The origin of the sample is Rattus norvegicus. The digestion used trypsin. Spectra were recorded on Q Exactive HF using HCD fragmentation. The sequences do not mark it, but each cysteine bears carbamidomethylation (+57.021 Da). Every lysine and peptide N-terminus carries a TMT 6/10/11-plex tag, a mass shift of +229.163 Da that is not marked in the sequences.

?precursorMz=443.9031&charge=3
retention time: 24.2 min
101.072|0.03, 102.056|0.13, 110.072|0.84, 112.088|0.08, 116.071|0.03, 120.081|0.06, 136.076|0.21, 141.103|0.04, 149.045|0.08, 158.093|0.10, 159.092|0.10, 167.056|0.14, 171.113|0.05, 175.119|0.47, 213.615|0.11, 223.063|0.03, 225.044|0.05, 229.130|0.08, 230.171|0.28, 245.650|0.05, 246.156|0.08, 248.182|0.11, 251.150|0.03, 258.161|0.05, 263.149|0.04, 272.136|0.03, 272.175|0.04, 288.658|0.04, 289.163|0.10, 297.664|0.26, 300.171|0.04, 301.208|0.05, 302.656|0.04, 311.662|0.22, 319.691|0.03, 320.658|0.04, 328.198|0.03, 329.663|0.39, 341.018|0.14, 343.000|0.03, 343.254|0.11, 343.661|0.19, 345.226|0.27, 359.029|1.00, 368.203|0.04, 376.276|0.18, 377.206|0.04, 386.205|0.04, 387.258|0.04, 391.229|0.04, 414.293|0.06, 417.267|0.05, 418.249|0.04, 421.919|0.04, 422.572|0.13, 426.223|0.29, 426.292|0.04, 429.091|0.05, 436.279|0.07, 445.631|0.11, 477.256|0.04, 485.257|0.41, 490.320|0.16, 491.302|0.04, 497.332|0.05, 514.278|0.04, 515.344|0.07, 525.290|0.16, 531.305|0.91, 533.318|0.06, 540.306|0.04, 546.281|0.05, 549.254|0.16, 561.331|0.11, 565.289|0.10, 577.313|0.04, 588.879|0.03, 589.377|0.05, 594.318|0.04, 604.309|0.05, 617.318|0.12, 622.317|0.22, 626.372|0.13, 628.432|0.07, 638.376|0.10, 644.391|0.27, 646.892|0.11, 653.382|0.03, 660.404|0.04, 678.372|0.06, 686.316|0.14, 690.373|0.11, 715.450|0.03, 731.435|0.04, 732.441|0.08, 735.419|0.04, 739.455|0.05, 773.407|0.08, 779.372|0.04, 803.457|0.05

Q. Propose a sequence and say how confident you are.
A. M[Oxidation]GDHLWVAR, very strong

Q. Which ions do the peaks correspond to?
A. 110.072 imm H; 112.088 imm R-NH3; 158.093 y1-NH3; 159.092 imm W; 175.119 y1; 229.130 y2-NH3; 230.171 whole tag; 246.156 y2; 328.198 y3-NH3; 343.661 b4^2+; 345.226 y3; 377.206 b1; 391.229 y6^2+; 422.572 precursor-CH4SO^3+; 477.256 y8^2+; 485.257 b3-CH4SO; 514.278 y4-NH3; 531.305 y4; 549.254 b3; 622.317 b4-CH4SO; 644.391 y5; 686.316 b4

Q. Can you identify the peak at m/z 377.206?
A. m/z 377.206 represents b1, namely the first residue (M), charge 1+.

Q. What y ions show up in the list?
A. y1, y2, y3, y4, y5, y6 and y8.

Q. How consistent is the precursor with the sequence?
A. The error is +0.9 ppm relative to the theoretical m/z of 443.9027.